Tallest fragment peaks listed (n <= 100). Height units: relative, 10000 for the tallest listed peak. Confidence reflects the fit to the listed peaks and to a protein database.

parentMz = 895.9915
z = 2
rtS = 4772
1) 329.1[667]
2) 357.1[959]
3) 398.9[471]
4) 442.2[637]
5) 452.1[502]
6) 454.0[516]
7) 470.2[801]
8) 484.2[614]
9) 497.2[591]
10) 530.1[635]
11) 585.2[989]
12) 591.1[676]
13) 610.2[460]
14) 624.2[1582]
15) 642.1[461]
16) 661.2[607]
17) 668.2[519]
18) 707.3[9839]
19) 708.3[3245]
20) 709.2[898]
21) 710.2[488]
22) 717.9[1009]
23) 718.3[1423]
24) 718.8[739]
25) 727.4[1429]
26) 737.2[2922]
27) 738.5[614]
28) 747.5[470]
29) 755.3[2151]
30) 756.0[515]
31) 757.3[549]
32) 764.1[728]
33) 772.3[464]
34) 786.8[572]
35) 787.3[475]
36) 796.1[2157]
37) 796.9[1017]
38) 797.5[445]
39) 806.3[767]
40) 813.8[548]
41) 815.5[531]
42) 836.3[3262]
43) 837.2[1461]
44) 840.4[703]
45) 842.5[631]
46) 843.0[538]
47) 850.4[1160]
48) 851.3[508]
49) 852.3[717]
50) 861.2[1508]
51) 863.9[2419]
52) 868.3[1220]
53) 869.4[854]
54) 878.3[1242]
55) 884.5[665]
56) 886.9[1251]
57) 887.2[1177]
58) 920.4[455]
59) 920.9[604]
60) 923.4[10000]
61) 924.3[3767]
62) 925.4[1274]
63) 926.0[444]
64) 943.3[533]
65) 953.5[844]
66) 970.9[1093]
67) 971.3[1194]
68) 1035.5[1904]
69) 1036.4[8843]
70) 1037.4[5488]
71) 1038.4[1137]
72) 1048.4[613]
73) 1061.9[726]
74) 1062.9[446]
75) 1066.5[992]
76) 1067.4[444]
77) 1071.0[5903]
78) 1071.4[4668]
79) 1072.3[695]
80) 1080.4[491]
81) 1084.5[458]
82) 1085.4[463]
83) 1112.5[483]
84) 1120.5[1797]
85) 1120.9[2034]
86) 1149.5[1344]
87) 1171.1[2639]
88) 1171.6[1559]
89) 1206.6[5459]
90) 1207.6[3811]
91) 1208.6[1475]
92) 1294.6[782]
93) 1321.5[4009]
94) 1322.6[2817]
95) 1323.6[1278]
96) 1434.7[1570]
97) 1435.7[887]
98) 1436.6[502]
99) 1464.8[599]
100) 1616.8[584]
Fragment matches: 497.2 = y5, 610.2 = y6, 707.3 = y7, 836.3 = y8, 923.4 = y9, 1036.4 = y10, 1149.5 = y11, 1206.6 = y12, 1321.5 = y13, 661.2 = y13++, 1434.7 = y14, 718.3 = y14++, 796.1 = y16++, 357.1 = b4, 470.2 = b5, 585.2 = b6, 642.1 = b7, 755.3 = b8, 868.3 = b9, 1084.5 = b11, 1294.6 = b13, 1616.8 = b17, 624.2 = b7-H2O, 737.2 = b8-H2O, 850.4 = b9-H2O, 1066.5 = b11-H2O, 329.1 = a4, 442.2 = a5, 727.4 = a8, 886.9 = p-H2O++, 708.3 = y7 iso1, 837.2 = y8 iso1, 851.3 = b9-H2O iso1, 869.4 = b9 iso1, 924.3 = y9 iso1, 1037.4 = y10 iso1, 1067.4 = b11-H2O iso1, 1207.6 = y12 iso1, 1322.6 = y13 iso1, 1435.7 = y14 iso1
Top hit: SLGVIDGIISEPLGGAHR [0.99]
PTMs: none; Elemental formula: C78H131N23O25; Monoisotopic mass: 1789.9686 Da; Mass error: -0.1 ppm; Explained intensity: 60%; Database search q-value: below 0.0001; Measured neutral mass: 1789.968 Da

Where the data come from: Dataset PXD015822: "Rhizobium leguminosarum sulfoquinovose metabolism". Sample: Rhizobium cf. leguminosarum. Experimental condition: material: whole cell lysate; treatment: sulfoquinovose. The protein sample was treated with trypsin for digestion. Peptides were fragmented with CID and the spectra were recorded on LTQ Orbitrap Elite. Fragment tolerance: 0.5 m/z.